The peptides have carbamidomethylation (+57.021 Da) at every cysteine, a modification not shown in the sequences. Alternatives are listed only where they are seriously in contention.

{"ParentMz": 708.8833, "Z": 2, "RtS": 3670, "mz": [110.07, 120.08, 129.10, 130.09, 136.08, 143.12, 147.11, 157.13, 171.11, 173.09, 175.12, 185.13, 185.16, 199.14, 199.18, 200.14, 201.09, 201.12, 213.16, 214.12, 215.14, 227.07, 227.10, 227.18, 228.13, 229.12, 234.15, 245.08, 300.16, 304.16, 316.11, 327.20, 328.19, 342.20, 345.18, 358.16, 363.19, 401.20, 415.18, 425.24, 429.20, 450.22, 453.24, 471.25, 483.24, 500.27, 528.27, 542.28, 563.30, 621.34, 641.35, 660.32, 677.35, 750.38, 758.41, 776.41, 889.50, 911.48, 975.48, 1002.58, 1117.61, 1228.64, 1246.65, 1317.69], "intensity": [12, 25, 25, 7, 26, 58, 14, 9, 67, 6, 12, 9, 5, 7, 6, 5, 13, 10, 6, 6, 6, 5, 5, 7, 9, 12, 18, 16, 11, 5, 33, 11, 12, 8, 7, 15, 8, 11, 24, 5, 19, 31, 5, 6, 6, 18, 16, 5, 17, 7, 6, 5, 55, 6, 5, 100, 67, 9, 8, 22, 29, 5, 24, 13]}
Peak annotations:
y1 +K: 147.11
y2 +S: 234.15
y3 +E: 363.19
y4 +S: 450.22
y5 +L: 563.30
y6 +N: 677.35
y7 +V: 776.41
y8 +I: 889.50
y9 +L: 1002.58
y10 +D: 1117.61
y11 +E: 1246.65
y12 +A: 1317.69
b2 +VA: 171.11
b3 +E: 300.16
b4 +D: 415.18
b5 +L: 528.27
b6 +I: 641.35
y1-H2O: 129.10
y1-NH3: 130.09
y3-H2O: 345.18
y6-NH3: 660.32
y7-H2O: 758.41
y11-H2O: 1228.64
a2: 143.12
a5: 500.27
internal AE-CO: 173.09
internal IV-CO: 185.16
internal LI-CO: 199.18
internal NL-CO: 200.14
internal AE: 201.09
internal LS: 201.12
internal IV: 213.16
internal VN: 214.12
internal ED-H2O: 227.07
internal LI: 227.18
internal NL: 228.13
internal DL: 229.12
internal ED: 245.08
internal AED: 316.11
internal IVN: 327.20
internal DLI: 342.20
internal EDL: 358.16
internal AEDL: 429.20
internal EDLI: 471.25
Candidates:
1) VAEDLIVNLSESK (near certain, 99%)
Modifications: none
Formula: C61H105N15O23
Mass error: +0.9 ppm
Share of listed intensity explained: 82%
Cleavages seen: 12 of 12
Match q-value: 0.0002

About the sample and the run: Enzymatic digestion was performed using trypsin. Fragment spectra were generated by HCD and measured on Orbitrap Exploris 480.